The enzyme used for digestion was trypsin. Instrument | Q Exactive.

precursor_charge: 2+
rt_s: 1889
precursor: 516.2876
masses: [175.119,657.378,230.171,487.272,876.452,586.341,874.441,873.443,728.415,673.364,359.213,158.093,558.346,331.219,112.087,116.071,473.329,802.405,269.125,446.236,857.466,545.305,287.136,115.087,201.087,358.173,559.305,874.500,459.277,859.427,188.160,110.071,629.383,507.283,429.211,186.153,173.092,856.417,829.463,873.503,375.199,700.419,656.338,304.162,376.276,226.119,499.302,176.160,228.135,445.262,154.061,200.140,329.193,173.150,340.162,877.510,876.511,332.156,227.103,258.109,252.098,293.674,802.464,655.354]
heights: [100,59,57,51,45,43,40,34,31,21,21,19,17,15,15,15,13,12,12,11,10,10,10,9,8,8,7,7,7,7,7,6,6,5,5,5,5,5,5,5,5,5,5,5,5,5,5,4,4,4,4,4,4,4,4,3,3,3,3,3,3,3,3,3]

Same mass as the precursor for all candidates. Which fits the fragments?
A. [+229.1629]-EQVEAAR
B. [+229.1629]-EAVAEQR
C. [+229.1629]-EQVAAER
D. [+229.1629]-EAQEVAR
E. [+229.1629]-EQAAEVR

[+229.1629]-EQVAAER, labeled C. The b and y ions that match come to 8 for A, 4 for B, 12 for C, 4 for D and 6 for E.

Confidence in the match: 99%
Annotated peaks:
- 112.087: Imm-R-17
- 158.093: y1-17
- 173.092: internal-AE-28
- 175.119: y1
- 200.140: internal-QV-28
- 201.087: internal-AE
- 228.135: internal-QV
- 230.171: cleaved tag
- 287.136: y2-17
- 304.162: y2
- 331.219: a1
- 358.173: y3-17
- 359.213: b1
- 375.199: y3
- 429.211: y4-17
- 446.236: y4
- 459.277: a2
- 487.272: b2
- 507.283: precursor-18(2+)
- 545.305: y5
- 558.346: a3
- 586.341: b3
- 629.383: a4
- 655.354: y6-18
- 656.338: y6-17
- 657.378: b4
- 673.364: y6
- 700.419: a5
- 728.415: b5
- 829.463: a6
- 857.466: b6